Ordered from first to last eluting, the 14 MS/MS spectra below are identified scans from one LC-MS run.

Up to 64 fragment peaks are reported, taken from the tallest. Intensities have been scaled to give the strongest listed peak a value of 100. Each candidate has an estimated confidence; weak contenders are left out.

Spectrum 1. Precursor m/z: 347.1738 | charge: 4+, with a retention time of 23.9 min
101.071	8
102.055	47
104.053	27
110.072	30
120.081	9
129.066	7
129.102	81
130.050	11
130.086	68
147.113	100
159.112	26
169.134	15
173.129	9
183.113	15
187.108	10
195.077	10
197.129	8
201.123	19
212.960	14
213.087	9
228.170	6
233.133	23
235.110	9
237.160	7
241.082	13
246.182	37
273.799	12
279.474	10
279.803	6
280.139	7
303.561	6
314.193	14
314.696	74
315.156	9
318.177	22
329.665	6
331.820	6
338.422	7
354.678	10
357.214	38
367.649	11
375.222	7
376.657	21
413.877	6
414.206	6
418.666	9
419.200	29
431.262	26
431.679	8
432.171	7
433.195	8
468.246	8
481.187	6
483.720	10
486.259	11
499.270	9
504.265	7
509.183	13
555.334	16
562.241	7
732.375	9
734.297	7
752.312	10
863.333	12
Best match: QEMHKDLEEVK, very high
Modified residues: none
Labelled peaks: y1 147.113, y1-H2O 129.102, y1-NH3 130.086, imm(E) 102.055, y3-H2O 357.214, y2 246.182, imm(H) 110.072, imm(M) 104.053, b6-NH3^2 376.657, b2-NH3 241.082, b4-NH3 509.183, y4-H2O 486.259, b6-NH3 752.312, y6 732.375, y8^2 499.270, b7-NH3^2 433.195, a1 101.071, y4 504.265, y3 375.222, b9-NH3^2 562.241, y2-H2O 228.170

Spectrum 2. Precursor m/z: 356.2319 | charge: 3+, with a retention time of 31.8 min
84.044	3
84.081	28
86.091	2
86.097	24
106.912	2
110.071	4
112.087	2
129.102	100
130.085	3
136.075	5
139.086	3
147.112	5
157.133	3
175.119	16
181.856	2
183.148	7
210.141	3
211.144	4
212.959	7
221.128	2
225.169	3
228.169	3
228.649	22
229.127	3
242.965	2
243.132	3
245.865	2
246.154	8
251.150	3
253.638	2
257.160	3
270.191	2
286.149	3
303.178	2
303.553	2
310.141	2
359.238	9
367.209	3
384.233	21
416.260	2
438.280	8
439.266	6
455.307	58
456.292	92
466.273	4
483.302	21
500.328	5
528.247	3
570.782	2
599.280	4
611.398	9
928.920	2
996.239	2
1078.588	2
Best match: RLNVKPLAR, very high
Modified residues: none
Labelled peaks: y4 456.292, a4 455.307, imm(K-NH3) 84.081, imm(L/I) 86.097, y4^2 228.649, b3 384.233, b4 483.302, y1 175.119, b5 611.398, y3 359.238, b8-NH3^2 438.280, y2 246.154, internal-PL-CO 183.148, y4-NH3 439.266, internal-PL 211.144, b4-NH3 466.273, internal-VK 228.169, y2-NH3 229.127, b3-NH3 367.209, b2 270.191, imm(R-NH3) 112.087

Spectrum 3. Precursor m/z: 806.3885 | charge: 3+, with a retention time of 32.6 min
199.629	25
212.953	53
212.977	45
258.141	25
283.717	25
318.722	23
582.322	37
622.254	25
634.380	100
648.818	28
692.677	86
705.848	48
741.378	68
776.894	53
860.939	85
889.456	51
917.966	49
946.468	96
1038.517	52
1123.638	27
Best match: EPDPSGGGPAAAGGAPAATEEAQRPR, high
Modified residues: none
Labelled peaks: y21^2 946.468, y23^3 692.677, y18^2 860.939, y15^2 741.378, y16^2 776.894, y23^2 1038.517, y19^2 889.456, y20^2 917.966, y14^2 705.848, b7-H2O 622.254

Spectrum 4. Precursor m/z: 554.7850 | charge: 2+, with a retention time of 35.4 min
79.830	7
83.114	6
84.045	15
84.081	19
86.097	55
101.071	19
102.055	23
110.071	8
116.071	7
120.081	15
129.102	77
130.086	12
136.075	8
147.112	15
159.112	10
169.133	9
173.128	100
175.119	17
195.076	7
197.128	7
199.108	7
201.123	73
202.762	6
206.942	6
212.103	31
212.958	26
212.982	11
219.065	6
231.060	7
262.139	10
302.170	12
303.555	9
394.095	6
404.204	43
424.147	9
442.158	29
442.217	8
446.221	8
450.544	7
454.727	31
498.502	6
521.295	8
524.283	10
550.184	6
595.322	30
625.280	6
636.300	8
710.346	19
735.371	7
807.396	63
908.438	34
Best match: TVTPDASVYR, very high
Modified residues: none
Labelled peaks: a2 173.128, b2 201.123, y7 807.396, y7^2 404.204, y8 908.438, y8^2 454.727, y5 595.322, y6 710.346, y1 175.119, b3 302.170, y4 524.283, imm(Y) 136.075, internal-TP 199.108

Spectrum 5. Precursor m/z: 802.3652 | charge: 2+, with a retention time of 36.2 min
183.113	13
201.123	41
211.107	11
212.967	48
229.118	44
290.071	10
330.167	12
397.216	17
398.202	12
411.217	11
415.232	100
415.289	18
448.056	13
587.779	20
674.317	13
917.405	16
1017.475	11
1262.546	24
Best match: EVLSEENEMQPNGK, high
Modified residues: none
Labelled peaks: y4 415.232, b2 229.118, a2 201.123, y11 1262.546, y4-H2O 397.216, y8 917.405, y6 674.317, y4-NH3 398.202, internal-LSE 330.167, b4-H2O 411.217, b2-H2O 211.107

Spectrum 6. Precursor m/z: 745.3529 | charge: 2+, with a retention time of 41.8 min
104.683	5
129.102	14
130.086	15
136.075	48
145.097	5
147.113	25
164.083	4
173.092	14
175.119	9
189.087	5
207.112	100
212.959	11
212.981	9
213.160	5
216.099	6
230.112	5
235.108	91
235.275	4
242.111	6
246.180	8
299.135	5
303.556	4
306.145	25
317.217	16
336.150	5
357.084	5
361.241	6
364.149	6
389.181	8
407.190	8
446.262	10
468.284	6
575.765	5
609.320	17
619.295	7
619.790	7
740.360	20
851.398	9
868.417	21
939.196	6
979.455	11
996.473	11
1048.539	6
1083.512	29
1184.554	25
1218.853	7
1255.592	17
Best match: AYATSQQMYEAVK, very high
Modified residues: none
Labelled peaks: a2 207.112, b2 235.108, imm(Y) 136.075, y9 1083.512, y10 1184.554, b3 306.145, y1 147.113, y7 868.417, y6 740.360, y11 1255.592, y5 609.320, y3 317.217, y1-NH3 130.086, y1-H2O 129.102, internal-AT 173.092, y8 996.473, y8-NH3 979.455, y4 446.262, y7-NH3 851.398, y2 246.180, b4-H2O 389.181, b4 407.190, y11-NH3^2 619.790, y11-H2O^2 619.295, internal-SQ 216.099, internal-YEA 364.149, internal-AT-CO 145.097, internal-TS 189.087

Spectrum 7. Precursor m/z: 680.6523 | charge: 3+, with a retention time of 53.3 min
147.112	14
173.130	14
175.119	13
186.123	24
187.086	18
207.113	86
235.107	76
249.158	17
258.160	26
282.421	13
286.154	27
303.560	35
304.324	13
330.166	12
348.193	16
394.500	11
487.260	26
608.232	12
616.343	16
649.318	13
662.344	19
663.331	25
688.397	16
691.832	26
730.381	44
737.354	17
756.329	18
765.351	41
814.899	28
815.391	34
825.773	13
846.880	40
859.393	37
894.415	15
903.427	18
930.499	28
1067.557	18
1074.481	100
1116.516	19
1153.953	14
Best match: AYLYM(+15.99)DEAHSIGSVGPTGR, very high
Modified residues: oxidation on M5
Labelled peaks: a2 207.113, b2 235.107, y8 730.381, y15^2 765.351, y16^2 846.880, y10 930.499, y5 487.260, y14^2 691.832, y17^2 903.427, y11 1067.557, b3 348.193, y17-H2O^2 894.415, y1 175.119

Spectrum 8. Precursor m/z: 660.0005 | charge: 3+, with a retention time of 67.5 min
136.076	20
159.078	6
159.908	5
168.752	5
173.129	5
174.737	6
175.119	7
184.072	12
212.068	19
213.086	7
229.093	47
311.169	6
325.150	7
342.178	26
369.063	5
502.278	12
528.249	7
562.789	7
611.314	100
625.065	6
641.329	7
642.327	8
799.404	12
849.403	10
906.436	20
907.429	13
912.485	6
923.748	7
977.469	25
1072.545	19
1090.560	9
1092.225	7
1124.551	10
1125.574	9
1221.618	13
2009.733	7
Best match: LSQEEAVPPDLSALESHR, high
Modified residues: none
Labelled peaks: y11^2 611.314, y11 1221.618, y7 799.404, y10 1124.551, y1 175.119, y5 641.329, y4 528.249, y10^2 562.789, y8 912.485, b3-H2O 311.169, a2 173.129

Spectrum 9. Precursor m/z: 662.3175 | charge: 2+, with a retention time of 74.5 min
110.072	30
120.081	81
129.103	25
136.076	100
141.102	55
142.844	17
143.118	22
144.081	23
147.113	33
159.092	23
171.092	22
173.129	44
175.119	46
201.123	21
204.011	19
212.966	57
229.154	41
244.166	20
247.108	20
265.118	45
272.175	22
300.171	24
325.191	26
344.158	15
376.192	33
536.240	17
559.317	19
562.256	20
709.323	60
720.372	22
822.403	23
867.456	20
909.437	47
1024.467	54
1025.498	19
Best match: IWDSLFADSNR, very high
Modified residues: none
Labelled peaks: imm(F) 120.081, y6 709.323, y9 1024.467, y8 909.437, y1 175.119, y3 376.192, b2 300.171, imm(W) 159.092, y7 822.403, a2 272.175, y5 562.256

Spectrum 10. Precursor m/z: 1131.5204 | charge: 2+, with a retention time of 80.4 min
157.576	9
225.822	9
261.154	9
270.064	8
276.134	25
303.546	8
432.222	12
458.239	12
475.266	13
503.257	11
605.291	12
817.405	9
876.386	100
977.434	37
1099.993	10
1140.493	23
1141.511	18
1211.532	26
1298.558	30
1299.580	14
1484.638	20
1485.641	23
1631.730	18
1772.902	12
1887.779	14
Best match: AGFVGAQFWSAYTPC(+71.04)DTQNK, very high
Modified residues: propionamide on C15
Labelled peaks: y7 876.386, y8 977.434, y11 1298.558, y10 1211.532, b3 276.134, y12 M+1 1485.641, y9 1140.493, y12 1484.638, y13 1631.730, a6 475.266, y5 605.291, b5 432.222, b6 503.257, y2 261.154

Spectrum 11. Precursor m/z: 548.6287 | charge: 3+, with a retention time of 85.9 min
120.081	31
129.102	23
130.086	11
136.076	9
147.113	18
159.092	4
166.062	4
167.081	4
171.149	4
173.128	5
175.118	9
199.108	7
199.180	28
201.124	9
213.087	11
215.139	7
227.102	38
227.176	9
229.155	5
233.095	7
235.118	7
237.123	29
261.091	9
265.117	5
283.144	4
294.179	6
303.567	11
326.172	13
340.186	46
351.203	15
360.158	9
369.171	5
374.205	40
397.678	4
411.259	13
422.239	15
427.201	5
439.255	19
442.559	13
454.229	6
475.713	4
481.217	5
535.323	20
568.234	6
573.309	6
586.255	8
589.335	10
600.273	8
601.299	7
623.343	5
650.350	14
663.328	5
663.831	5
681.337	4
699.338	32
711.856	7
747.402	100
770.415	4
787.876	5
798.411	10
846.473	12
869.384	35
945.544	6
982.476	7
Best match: EMVPELVVPDLAGFK, very high
Modified residues: none
Labelled peaks: y7 747.402, internal-PEL 340.186, y7^2 374.205, internal-PE 227.102, b6 699.338, imm(F) 120.081, y1-H2O 129.102, y5 535.323, internal-VPEL 439.255, y1 147.113, y3 351.203, y4 422.239, y6 650.350, internal-VPE 326.172, y8 846.473, internal-PD 213.087, y1-NH3 130.086, b7 798.411, b2 261.091, b3 360.158, b5 586.255, internal-PDLAGF 601.299, internal-PE-CO 199.108, a2 233.095, y2 294.179, internal-PDLAG 454.229, y9 945.544, a7 770.415

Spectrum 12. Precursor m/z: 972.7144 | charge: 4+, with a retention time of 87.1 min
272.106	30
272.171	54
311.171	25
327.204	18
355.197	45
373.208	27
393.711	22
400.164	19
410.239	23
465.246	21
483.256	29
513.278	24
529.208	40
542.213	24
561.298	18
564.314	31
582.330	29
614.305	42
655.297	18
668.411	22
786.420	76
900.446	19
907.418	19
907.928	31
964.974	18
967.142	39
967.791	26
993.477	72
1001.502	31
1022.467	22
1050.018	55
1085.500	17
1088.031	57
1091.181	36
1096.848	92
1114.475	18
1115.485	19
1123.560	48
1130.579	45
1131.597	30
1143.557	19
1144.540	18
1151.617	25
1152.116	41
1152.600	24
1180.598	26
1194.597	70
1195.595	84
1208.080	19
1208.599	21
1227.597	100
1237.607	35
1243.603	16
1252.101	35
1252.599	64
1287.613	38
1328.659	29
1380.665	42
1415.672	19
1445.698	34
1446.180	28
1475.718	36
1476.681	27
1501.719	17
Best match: ATTVAGVPC(+71.04)QEWAAQEPHQHSIFTPETNPQSGLER, high
Modified residues: propionamide on C9
Labelled peaks: y11 1227.597, y28^3 1096.848, y7 786.420, y22^2 M+1 1252.599, y19^2 1088.031, b4-H2O 355.197, y11^2 614.305, y24^2 1380.665, internal-PC(+71.04)QE 529.208, y23^2 1287.613, y13 1475.718, y22^2 1252.101, y9 1001.502, b7-H2O 582.330, b6-H2O 483.256, y12 1328.659, b4 373.208, y7^2 393.711, y8 900.446, y20-H2O^2 1143.557, internal-PC(+71.04)Q 400.164, y21-NH3^2 1208.080, y5 561.298, internal-VAGV 327.204, y22-NH3^2 1243.603

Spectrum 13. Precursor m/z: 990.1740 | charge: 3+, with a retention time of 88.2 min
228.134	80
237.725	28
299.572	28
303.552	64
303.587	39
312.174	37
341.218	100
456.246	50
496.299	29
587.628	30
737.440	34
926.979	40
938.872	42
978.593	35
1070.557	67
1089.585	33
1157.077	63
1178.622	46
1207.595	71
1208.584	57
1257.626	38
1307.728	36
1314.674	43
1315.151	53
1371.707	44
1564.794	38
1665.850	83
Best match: NLLDVTC(+71.04)SSLSVTQEEAEQLLQALHR, high
Modified residues: propionamide on C7
Labelled peaks: b3 341.218, y14 1665.850, b2 228.134, y21^2 1207.595, y20^2 1157.077, b4 456.246, y13 1564.794, y2 312.174, y8 978.593, y6 737.440, y4 496.299

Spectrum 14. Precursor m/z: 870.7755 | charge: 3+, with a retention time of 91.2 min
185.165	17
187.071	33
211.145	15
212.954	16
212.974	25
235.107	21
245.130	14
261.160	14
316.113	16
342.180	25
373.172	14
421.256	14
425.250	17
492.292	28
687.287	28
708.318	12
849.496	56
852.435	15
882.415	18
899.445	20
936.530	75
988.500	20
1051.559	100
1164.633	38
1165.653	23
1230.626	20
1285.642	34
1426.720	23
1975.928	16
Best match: DAEASNVLVGEVDFLDSPFIAFVR, high
Modified residues: none
Labelled peaks: y9 1051.559, y8 936.530, y7 849.496, y10 1164.633, b2 187.071, y4 492.292, b7 687.287, y12 1426.720, b9 899.445, b9-NH3 882.415, y7^2 425.250, b3 316.113, internal-FL 261.160, y3 421.256, internal-PF 245.130

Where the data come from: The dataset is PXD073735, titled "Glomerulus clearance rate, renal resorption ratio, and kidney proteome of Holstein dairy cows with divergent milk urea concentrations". The sample was sourced from Bos taurus. Recorded for this sample: strain: German Holstein; material: kidney cortex and medulla; medium: total mixed ration, 15% crude protein. The peptides result from digestion with trypsin. Which instrument? Q Exactive HF.